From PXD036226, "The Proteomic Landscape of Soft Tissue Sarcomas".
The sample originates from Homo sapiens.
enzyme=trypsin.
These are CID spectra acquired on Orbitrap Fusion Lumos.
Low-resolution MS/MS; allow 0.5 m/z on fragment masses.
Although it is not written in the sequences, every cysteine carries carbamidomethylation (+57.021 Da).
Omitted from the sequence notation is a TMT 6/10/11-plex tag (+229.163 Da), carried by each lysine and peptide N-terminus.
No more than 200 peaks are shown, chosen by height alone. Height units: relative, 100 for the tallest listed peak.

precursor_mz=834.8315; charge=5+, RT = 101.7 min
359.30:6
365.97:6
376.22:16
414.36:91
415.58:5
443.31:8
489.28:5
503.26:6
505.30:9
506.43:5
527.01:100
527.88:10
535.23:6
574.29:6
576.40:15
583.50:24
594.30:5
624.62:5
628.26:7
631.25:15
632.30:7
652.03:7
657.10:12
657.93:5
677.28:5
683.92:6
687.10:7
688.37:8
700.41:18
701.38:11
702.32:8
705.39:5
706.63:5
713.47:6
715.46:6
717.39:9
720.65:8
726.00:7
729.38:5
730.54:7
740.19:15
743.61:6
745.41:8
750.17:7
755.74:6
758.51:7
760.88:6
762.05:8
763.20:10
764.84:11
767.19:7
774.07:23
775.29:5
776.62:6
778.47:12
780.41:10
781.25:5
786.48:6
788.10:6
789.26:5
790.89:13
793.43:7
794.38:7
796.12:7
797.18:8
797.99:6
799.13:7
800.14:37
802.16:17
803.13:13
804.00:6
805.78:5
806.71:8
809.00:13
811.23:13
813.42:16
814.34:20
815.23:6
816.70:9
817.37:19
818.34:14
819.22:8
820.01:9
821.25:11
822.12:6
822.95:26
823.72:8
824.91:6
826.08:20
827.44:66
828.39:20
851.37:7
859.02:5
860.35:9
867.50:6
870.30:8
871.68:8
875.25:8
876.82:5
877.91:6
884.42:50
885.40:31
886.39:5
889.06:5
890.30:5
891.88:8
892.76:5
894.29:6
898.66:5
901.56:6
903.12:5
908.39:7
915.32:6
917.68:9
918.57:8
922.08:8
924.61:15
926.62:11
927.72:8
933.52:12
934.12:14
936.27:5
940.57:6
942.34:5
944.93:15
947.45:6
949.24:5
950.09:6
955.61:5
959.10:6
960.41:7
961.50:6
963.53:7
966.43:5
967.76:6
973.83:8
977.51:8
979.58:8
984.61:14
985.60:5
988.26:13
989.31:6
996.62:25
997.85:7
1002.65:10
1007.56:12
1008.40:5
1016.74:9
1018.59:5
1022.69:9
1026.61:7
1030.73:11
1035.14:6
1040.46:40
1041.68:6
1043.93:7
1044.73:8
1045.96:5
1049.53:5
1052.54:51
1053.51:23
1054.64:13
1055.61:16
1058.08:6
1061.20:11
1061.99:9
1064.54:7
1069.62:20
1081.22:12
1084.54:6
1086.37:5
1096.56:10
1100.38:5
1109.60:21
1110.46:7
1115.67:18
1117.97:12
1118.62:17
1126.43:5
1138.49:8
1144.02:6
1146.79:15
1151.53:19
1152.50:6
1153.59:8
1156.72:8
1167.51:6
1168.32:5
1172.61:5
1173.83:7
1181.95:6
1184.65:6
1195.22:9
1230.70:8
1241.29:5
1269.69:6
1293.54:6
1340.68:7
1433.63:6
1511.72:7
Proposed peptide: TGDAGPVGPP[Oxidation]GP[Oxidation]P[Oxidation]GPP[Oxidation]GPPGPPSAGFDFSFLPQPPQEK (confidence 10%) or TGDAGPVGPP[Oxidation]GP[Oxidation]P[Oxidation]GPPGPP[Oxidation]GPPSAGFDFSFLPQPPQEK (confidence 10%) or TGDAGPVGPP[Oxidation]GPP[Oxidation]GP[Oxidation]P[Oxidation]GPPGPPSAGFDFSFLPQPPQEK (confidence 10%) or TGDAGPVGPP[Oxidation]GPP[Oxidation]GP[Oxidation]PGPP[Oxidation]GPPSAGFDFSFLPQPPQEK (confidence 10%)
Measured neutral mass: 4169.121 Da
Labelled peaks (best match): 376.22: y1, 414.36: y5²⁺ or b7²⁺, 503.26: b3, 505.30: y2, 527.01: y7²⁺, 574.29: b4, 583.50: y8²⁺, 631.25: b5, 632.30: b5 M+1, 700.41: y10²⁺ or a6, 774.07: y11²⁺, 827.44: y5 or b7, 884.42: b8, 885.40: b8 M+1, 933.52: y14²⁺, 1052.54: y7, 1053.51: y7 M+1, 1061.20: y17²⁺, 1117.97: b23²⁺, 1151.53: b11, 1152.50: b11 M+1